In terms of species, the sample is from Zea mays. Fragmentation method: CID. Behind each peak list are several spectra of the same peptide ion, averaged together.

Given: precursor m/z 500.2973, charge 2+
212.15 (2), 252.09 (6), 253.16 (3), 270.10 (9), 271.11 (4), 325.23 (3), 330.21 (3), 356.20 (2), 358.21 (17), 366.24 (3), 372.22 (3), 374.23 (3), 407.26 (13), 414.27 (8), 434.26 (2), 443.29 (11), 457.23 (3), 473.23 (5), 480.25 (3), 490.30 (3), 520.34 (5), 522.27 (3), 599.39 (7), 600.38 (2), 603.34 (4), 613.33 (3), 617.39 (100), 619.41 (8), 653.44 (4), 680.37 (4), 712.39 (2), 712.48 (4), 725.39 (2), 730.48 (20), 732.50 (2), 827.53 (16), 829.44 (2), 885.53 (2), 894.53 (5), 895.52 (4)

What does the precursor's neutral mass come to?
998.580 Da, from (m/z − 1.00728) × 2.

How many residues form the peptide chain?
Number of residues: 9.

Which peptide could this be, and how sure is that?
DGPLPIFLK, probability 99%

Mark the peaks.
407.26: y3
520.34: y4
617.39: y5
730.48: y6
827.53: y7
414.27: y7++
270.10: b3
434.26: y8-NH3++
252.09: b3-H2O
358.21: internal-PIF
374.23: internal-IFL